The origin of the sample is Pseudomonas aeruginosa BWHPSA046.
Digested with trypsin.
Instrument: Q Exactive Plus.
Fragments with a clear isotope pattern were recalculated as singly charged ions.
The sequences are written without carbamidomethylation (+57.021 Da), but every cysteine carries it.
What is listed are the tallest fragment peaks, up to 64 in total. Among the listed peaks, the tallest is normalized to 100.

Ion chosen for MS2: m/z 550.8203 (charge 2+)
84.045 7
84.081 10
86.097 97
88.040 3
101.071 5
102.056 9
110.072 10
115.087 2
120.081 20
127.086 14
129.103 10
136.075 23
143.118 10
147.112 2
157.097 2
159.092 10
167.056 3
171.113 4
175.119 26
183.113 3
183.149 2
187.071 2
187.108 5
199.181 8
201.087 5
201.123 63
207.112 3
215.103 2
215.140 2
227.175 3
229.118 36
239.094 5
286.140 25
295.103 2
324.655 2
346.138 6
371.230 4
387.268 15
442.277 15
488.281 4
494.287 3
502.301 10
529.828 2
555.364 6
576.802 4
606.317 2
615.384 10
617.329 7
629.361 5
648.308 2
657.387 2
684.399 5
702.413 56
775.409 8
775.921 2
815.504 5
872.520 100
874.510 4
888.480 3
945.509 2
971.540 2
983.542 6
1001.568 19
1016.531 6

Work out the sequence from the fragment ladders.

The precursor, m/z 550.8203 with charge state 2+, has neutral mass 1099.626 Da.

Starting from water plus a proton (19.018), the y series reads from the C-terminus:
y1 175.119: +156.101 = R
y3 387.268: +212.149 = possibly L/I + V
y4 502.301: +115.033 = D
y5 615.384: +113.083 = L/I
y6 702.413: +87.029 = S
y7 815.504: +113.091 = L/I
y8 872.520: +57.016 = G
y9 1001.568: +129.048 = E
Subtracting the last y ion from MH+: 99.07 = V

The b ladder begins at 1.007 (a proton) and is read from the N-terminus:
b2 229.118: +228.111 = possibly D + L/I, or E + V, or M + P
b3 286.140: +57.022 = G

Partial sequence: VEGLSLD[212.149 Da]R. Each L may be isoleucine.

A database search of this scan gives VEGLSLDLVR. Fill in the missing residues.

LV accounts for the 212.149 gap (calc. 212.152).
Peptide mass: 1099.624 Da (calculated).

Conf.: 0.99
What each peak is: Imm-E-18 (84.045), Imm-L/I (86.097), Imm-D (88.040), Imm-E (102.056), int. GL-28 (143.118), int. GL (171.113), y(1) (175.119), int. EG (187.071), a(2) (201.123), b(2) (229.118), b(3) (286.140), int. GLSL (371.230), y(3) (387.268), y(4) (502.301), y(5) (615.384), y(6)-18 (684.399), y(6) (702.413), y(7) (815.504), y(8) (872.520), y(9)-18 (983.542), y(9) (1001.568)